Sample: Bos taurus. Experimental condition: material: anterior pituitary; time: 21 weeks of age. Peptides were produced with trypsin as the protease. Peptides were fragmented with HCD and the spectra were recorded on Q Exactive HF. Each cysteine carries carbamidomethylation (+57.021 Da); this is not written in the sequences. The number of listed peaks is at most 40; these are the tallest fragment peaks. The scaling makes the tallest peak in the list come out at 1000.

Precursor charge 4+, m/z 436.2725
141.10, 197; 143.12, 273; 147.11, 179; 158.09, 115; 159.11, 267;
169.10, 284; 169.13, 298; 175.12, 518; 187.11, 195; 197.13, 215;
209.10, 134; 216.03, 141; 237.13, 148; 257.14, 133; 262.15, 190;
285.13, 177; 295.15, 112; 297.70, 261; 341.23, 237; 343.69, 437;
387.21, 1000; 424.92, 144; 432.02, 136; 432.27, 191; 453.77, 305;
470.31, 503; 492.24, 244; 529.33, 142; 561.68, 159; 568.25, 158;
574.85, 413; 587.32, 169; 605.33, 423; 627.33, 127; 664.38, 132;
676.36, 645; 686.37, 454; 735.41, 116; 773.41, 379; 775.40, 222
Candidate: RIAPRPASGPLRPVVR (good)
Modifications: none
Formula: C77H136N28O18
Calculated monoisotopic mass: 1741.0587 Da
Share of listed intensity explained: 28%
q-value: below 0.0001
From protein: Large ribosomal subunit protein eL13 (RPL13, Q56JZ1)
Location: 45-60
Order not fixed by the main ion series: I2-A3, P4-R5, P6-G9, P10-R12, P13-V15
Ion assignments: {"175.12": "y1", "470.31": "y4", "574.85": "y11^2", "453.77": "b9^2", "297.70": "b5^2", "341.23": "b3", "432.27": "parent-17^4 iso1", "424.92": "b12^3", "529.33": "y15^3", "432.02": "parent-17^4", "158.09": "y1-17"}
Probable co-eluting peptide: VPALTESR/2 at m/z 436.75, with b2 197.13, y2 262.15, y4 492.24, y5 605.33, y6 676.36, y7 773.41